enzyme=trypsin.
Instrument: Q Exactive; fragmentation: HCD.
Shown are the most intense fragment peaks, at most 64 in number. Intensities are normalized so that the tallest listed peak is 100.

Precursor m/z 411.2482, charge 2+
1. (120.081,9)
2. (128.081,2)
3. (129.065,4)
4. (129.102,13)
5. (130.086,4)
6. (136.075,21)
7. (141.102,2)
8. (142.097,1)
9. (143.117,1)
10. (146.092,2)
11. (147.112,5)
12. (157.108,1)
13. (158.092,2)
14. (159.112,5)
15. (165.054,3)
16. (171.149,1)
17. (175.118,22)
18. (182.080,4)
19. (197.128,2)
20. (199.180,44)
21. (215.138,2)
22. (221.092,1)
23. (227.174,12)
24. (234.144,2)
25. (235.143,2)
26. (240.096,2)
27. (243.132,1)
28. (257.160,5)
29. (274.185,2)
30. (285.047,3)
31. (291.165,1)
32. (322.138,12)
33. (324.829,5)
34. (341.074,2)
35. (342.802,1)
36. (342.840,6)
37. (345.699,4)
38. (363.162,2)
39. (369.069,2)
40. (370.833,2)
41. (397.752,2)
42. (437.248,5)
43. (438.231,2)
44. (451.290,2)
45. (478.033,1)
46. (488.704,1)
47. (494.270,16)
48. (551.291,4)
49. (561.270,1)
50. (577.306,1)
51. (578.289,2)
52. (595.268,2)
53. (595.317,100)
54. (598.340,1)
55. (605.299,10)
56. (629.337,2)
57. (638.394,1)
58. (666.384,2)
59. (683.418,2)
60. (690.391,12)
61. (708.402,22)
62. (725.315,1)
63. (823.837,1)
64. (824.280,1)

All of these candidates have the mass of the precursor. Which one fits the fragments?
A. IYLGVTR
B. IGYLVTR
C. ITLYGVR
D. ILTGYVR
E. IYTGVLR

Pick D, ILTGYVR. The matched b and y ions number 2 for A, 2 for B, 5 for C, 7 for D and 2 for E.

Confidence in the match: 0.99
Fragment assignments: y1 at 175.118 | y2 at 274.185 | y3 at 437.248 | y4 at 494.270 | y5 at 595.317 | y6 at 708.402 | b2 at 227.174 | y1-H2O at 157.108 | y1-NH3 at 158.092 | y2-NH3 at 257.160 | y5-H2O at 577.306 | y5-NH3 at 578.289 | y6-H2O at 690.391 | y6-H2O++ at 345.699 | a2 at 199.180 | internal-LT-H2O at 197.128 | internal-LT at 215.138 | internal-GY at 221.092 | internal-TGY at 322.138 | imm. Y at 136.075